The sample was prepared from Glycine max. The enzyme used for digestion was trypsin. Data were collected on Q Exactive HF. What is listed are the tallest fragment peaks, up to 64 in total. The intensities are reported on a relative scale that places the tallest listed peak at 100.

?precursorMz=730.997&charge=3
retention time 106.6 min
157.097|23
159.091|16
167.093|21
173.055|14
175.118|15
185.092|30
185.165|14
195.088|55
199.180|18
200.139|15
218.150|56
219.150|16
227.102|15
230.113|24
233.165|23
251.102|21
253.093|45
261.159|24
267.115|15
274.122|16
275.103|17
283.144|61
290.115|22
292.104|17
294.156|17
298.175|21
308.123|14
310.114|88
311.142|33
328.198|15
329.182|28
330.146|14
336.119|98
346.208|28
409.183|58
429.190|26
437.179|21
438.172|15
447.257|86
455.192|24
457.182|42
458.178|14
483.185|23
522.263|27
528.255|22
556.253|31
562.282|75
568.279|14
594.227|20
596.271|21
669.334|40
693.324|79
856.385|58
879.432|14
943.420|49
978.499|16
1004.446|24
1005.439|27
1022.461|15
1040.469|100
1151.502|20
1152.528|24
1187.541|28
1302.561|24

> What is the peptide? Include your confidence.
GDYFLVGHDFPSYMDTQAK
Assignment confidence: secure, 99%

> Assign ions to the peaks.
y9	1040.469
b3	336.119
int. GHD	310.114
y4	447.257
y6	693.324
y5	562.282
y7	856.385
int. VGHD	409.183
y2	218.150
int. GH	195.088
y8	943.420
int. HD	253.093
int. GHDF	457.182
int. PS	185.092
y10	1187.541
y3	346.208
y3-NH3	329.182
b9	1004.446
int. TQ	230.113
a4	455.192
int. FL	261.159
y11	1302.561
int. FL-CO	233.165
int. VG	157.097
b4	483.185
int. GH-CO	167.093
int. SY	251.102
b5	596.271
int. VGH	294.156
y9-H2O	1022.461
y3-H2O	328.198
y2-H2O	200.139
a3	308.123
b2	173.055
a5	568.279

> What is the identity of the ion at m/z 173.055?
The m/z 173.055 peak is b2, meaning the first 2 residues (GD), charge 1+.

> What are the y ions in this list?
y2, y3, y4, y5, y6, y7, y8, y9, y10 and y11.